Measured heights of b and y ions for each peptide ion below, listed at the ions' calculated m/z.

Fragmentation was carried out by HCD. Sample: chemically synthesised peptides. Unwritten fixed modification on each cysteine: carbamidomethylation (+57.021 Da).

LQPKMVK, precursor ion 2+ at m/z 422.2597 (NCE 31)
147.113 160 y1
242.150 350 b2
246.181 70 y2
301.688 70 y5^2
377.222 240 y3
505.317 60 y4
598.338 30 b5
602.369 999 y5
730.428 10 y6

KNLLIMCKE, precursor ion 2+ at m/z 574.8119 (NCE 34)
148.060 620 y1
243.145 276 b2
276.155 999 y2
356.229 413 b3
436.186 930 y3
469.313 344 b4
501.285 34 b8^2
567.227 861 y4
582.397 413 b5
680.311 482 y5
713.438 276 b6
793.395 413 y6
873.469 172 b7
906.479 276 y7
1001.563 34 b8
1020.522 379 y8

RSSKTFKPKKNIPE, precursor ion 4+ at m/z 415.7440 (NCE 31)
148.060 130 y1
244.140 60 b2
245.113 999 y2
280.661 100 b5^2
331.172 220 b3
401.236 50 y10^3
418.243 300 b7^2
434.926 150 b11^3
459.267 490 b4
466.769 50 b8^2
472.621 460 b12^3
477.293 70 y8^2
504.972 70 b13^3
530.817 70 b9^2
550.827 70 y9^2
560.315 60 b5
594.864 110 b10^2
600.335 40 y5
601.351 110 y10^2
651.886 90 b11^2
707.383 90 b6
708.428 60 b12^2
825.483 80 y7
835.478 60 b7

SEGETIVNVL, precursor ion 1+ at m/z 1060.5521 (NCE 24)
345.213 10 y3
403.146 60 b4
444.282 60 y4
504.194 70 b5
557.366 50 y5
617.278 370 b6
658.413 40 y6
716.346 420 b7
830.389 280 b8
844.477 30 y8
929.457 999 b9

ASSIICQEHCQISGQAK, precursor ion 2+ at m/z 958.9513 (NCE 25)
147.113 130 y1
218.150 270 y2
359.193 529 b4
403.230 180 y4
490.262 799 y5
603.346 230 y6
723.317 669 y12^2
779.859 689 y13^2
836.401 380 y14^2
850.380 160 b15^2
879.917 549 y15^2
885.898 490 b16^2
891.435 450 y8
1026.467 440 b9
1028.494 789 y9
1157.537 450 y10
1285.595 230 y11
1314.557 440 b11
1427.641 729 b12
1445.626 999 y12
1558.710 410 y13
1699.753 190 b15

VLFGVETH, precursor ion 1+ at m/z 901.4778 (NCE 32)
156.077 999 y1
213.160 360 b2
257.124 999 y2
360.228 110 b3
386.167 609 y3
417.250 490 b4
485.235 180 y4
516.318 120 b5
542.257 370 y5
645.361 100 b6
689.325 599 y6
746.408 90 b7

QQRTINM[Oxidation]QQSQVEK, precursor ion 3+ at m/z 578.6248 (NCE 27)
147.113 304 y1
257.124 87 b2
276.155 326 y2
314.182 43 b5^2
359.690 22 y6^2
371.204 87 b6^2
375.224 217 y3
413.226 65 b3
423.719 65 y7^2
444.721 348 b7^2
497.237 456 y8^2
503.282 109 y4
508.751 152 b8^2
514.273 65 b4
554.259 195 y9^2
572.780 174 b9^2
590.314 999 y5
616.296 65 b10^2
627.357 239 b5
680.325 43 b11^2
718.373 760 y6
729.860 43 b12^2
739.375 348 y12^2
741.400 217 b6
794.381 43 b13^2
803.404 109 y13^2
846.432 391 y7
888.436 87 b7
993.467 109 y8
1016.494 43 b8
1107.510 65 y9

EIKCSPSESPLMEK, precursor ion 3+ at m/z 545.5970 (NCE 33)
147.113 173 y1
243.134 53 b2
276.155 186 y2
309.170 533 y5^2
352.686 133 y6^2
407.196 466 y3
509.250 186 y9^2
520.280 240 y4
531.260 53 b4
558.255 80 b10^2
617.333 999 y5
696.828 133 y12^2
704.365 653 y6
802.376 27 b7
833.407 306 y7
920.439 346 y8
931.419 27 b8
1017.492 67 y9
1104.524 27 y10
1264.555 13 y11

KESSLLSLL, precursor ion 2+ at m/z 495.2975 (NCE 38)
132.102 999 y1
245.186 609 y2
258.145 200 b2
345.177 220 b3
432.209 230 b4
545.293 819 b5
658.377 430 b6
745.409 529 b7
858.493 100 b8

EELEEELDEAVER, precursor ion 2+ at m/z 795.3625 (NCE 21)
175.119 150 y1
259.092 709 b2
304.162 420 y2
372.177 460 b3
403.230 320 y3
474.267 330 y4
501.219 350 b4
545.257 20 y9^2
603.310 330 y5
609.778 110 y10^2
630.262 210 b5
666.320 539 y11^2
718.337 999 y6
730.841 40 y12^2
759.304 250 b6
831.421 869 y7
872.388 170 b7
960.463 829 y8
987.415 70 b8
1089.506 889 y9
1116.458 60 b9
1187.495 80 b10
1218.548 529 y10
1286.563 60 b11
1331.633 280 y11
1415.606 30 b12

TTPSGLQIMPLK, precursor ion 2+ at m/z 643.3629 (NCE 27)
147.113 20 y1
203.103 100 b2
357.250 70 y3
488.290 40 y4
542.315 999 y10^2
592.839 30 y11^2
601.374 20 y5
729.433 40 y6
899.538 50 y8
986.570 70 y9
1083.623 240 y10